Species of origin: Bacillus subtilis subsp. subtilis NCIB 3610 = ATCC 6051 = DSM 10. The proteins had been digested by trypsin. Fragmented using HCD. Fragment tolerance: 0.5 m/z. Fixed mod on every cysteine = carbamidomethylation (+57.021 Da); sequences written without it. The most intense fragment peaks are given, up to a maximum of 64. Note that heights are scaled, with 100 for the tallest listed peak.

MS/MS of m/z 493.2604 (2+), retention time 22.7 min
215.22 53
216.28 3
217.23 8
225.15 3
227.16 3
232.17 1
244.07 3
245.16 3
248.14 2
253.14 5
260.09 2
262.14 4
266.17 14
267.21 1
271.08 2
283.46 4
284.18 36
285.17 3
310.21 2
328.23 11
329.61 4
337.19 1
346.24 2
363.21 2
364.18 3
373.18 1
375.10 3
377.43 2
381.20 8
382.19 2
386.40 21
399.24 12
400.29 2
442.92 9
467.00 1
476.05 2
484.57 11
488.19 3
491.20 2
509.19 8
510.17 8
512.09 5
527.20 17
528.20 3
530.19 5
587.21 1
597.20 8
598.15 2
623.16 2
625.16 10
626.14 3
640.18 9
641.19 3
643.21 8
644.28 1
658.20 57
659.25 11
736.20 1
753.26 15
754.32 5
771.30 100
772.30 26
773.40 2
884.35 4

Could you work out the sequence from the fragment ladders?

The 2+ precursor at m/z 493.2604 corresponds to a neutral mass of 984.506 Da.

y ladder, starting at 19.018 for water plus a proton, read from the C-terminus:
y2 284.18: +265.16 = a gap consistent with H + K/Q
y3 399.24: +115.06 = D
y4 527.20: +127.96 = K/Q
y5 658.20: +131.00 = M
y6 771.30: +113.10 = L/I
y7 884.35: +113.05 = L/I
Subtract the last y ion from the whole peptide (MH+): 101.16 = T

Here is the b series, read from the N-terminus and starting from a proton (1.007):
b2 215.22: +214.21 = a gap consistent with D + V, or L/I + T
b3 328.23: +113.01 = L/I

So far the sequence reads TLLM(K/Q)D<gap 265.16>, with masses in place of the unread parts. Leu and Ile weigh the same, so both are written L.

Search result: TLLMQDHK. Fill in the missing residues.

265.16: HK, 265.154 by calculation
Peptide mass: 984.506 Da (calculated).

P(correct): 0.99
Peak labels: y6 at 771.30; y5 at 658.20; b2 at 215.22; y2 at 284.18; y6 M+1 at 772.30; y6(2+) at 386.40; y4 at 527.20; y6-18 at 753.26; y2-18 at 266.17; y3 at 399.24; precursor-18(2+) at 484.57; y5 M+1 at 659.25; b3 at 328.23; y7(2+) at 442.92; y5-18 at 640.18; y4-17 at 510.17; y4-18 at 509.19; y3-18 at 381.20; y7 at 884.35; y5(2+) at 329.61; y4 M+1 at 528.20; b3-18 at 310.21; y3 M+1 at 400.29